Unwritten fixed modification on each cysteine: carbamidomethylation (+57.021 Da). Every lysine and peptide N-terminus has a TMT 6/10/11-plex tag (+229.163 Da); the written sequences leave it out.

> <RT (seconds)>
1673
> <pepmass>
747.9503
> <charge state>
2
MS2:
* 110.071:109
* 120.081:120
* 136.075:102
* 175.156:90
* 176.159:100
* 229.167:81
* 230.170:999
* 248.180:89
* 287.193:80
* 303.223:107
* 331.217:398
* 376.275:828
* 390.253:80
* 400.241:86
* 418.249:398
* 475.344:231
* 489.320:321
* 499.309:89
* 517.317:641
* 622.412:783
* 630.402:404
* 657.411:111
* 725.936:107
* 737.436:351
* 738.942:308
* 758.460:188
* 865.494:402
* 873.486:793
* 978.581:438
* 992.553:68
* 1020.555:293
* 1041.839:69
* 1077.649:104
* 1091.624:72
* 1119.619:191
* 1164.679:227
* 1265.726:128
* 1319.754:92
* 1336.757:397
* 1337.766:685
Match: TSVIQDFVK, probability 99%
Mods: only the fixed ones
Formula: C63[13C]8H117N13[15N]2O19
Matched intensity: 80%
Bond coverage: 8 of 8
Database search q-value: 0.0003
Measured neutral mass: 1493.886 Da
Stretches of unproven order: none
Interpreted peaks:
376.275 → y1
475.344 → y2
622.412 → y3
737.436 → y4
865.494 → y5
978.581 → y6
1077.649 → y7
1164.679 → y8
331.217 → b1
418.249 → b2
517.317 → b3
630.402 → b4
758.460 → b5
873.486 → b6
1020.555 → b7
1119.619 → b8
400.241 → b2-H2O
499.309 → b3-H2O
303.223 → a1
390.253 → a2
489.320 → a3
992.553 → a7
1091.624 → a8
738.942 → prec-H2O²⁺
120.081 → immonium F
230.170 → tag ion

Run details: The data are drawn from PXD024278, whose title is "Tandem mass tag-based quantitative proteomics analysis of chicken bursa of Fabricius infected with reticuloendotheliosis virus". The analysed material came from Gallus gallus. The sample: strain: specific-pathogen-free chicken; material: bursa of Fabricius; fraction: 8. Proteins were subjected to digestion with trypsin. Acquired on Q Exactive Plus with HCD.